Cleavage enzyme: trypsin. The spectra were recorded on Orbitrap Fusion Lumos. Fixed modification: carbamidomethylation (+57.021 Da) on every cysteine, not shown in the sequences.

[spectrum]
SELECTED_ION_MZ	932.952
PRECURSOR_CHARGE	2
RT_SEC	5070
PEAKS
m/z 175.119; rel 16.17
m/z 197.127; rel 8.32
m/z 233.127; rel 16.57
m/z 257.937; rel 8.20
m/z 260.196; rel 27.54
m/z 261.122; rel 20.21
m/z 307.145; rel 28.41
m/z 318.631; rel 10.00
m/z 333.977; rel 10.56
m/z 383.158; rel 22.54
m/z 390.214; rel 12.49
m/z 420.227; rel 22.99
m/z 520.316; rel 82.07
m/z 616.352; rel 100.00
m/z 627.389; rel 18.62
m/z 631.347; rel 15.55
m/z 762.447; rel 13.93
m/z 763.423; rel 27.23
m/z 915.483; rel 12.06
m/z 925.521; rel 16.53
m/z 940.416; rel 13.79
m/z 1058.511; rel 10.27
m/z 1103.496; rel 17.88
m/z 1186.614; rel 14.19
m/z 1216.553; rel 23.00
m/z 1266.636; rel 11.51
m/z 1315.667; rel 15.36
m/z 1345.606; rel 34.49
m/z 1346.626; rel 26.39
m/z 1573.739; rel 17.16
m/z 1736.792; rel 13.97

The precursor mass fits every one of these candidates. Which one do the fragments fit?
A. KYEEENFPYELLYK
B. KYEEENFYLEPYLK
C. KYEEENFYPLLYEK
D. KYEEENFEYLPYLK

Result: B, KYEEENFYLEPYLK. b and y ions matched in the spectrum: 6 for A, 11 for B, 7 for C and 9 for D.

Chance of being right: 0.99
Fragment assignments:
- 260.196: y2
- 520.316: y4
- 762.447: y6
- 925.521: y7
- 1186.614: y9
- 1315.667: y10
- 1573.739: y12
- 1736.792: y13
- 940.416: b7
- 1103.496: b8
- 1216.553: b9
- 1345.606: b10
- 631.347: y5-H2O